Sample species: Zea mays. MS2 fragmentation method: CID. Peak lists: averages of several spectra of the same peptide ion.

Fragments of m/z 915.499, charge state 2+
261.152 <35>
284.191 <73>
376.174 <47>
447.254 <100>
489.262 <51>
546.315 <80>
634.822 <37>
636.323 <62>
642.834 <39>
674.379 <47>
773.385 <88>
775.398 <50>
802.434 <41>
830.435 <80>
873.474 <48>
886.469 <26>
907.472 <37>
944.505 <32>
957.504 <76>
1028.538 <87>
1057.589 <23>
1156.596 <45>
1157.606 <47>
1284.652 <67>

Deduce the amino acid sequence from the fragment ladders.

The 2+ precursor at m/z 915.499 corresponds to a neutral mass of 1828.983 Da.

In the y series, reading runs from the C-terminus and begins at water plus a proton (19.018):
y? 261.152: +242.134 = a gap, perhaps E + L/I, or K + N
y? 376.174: +115.022 = D
y? 489.262: +113.088 = L/I
y? 636.323: +147.061 = F
y? 773.385: +137.062 = H
y? 886.469: +113.084 = L/I
y? 957.504: +71.035 = A
y? 1028.538: +71.034 = A
y? 1156.596: +128.058 = Q
y? 1284.652: +128.056 = Q
MH+ minus the last y ion: 545.34 = an unread stretch

b series, read from the N-terminus, beginning at a proton (1.007):
b? 284.191: +283.184 = an unread stretch
b? 447.254: +163.063 = Y
b? 546.315: +99.061 = V
b? 674.379: +128.064 = Q
b? 802.434: +128.055 = Q
b? 873.474: +71.040 = A
b? 944.505: +71.031 = A
b? 1057.589: +113.084 = L/I

From these steps alone: <gap 283.184>YVQQAALHFLD<gap 242.134>. Mass does not tell L from I, so L stands for either.

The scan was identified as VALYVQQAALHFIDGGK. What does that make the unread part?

- VAL: calculated 283.190, observed 283.184
- GGK: calculated 242.138, observed 242.134
Peptide mass: 1828.984 Da (calculated).

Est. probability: 0.99
Explained peaks:
261.15,y3
376.17,y4
489.26,y5
636.32,y6
773.39,y7
886.47,y8
957.50,y9
1028.54,y10
1156.60,y11
1284.65,y12
642.83,y12 2+
830.44,y15 2+
284.19,b3
447.25,b4
546.32,b5
674.38,b6
802.43,b7
873.47,b8
944.51,b9
1057.59,b10
1157.61,y11 13C